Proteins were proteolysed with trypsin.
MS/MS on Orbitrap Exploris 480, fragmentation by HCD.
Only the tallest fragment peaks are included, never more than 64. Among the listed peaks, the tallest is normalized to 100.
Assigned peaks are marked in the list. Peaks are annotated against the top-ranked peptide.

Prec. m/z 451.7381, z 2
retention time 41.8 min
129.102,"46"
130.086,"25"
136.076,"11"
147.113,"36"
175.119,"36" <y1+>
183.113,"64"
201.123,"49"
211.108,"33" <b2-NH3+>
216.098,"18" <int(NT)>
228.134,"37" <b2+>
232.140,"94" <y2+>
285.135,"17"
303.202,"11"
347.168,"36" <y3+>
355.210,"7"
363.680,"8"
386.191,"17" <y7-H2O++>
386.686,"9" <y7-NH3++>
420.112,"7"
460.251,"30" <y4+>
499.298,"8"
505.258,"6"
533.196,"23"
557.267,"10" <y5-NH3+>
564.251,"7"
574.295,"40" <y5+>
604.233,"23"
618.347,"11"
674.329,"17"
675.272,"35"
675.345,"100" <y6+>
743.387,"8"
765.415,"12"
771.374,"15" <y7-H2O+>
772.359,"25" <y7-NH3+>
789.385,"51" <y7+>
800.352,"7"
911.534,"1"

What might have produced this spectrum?
LNTNIDGR
Reliability: 99%

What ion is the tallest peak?
The peak at m/z 675.345 is assigned to y6+, which represents the last 6 residues (TNIDGR), charge 1+.

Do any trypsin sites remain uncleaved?
No missed sites.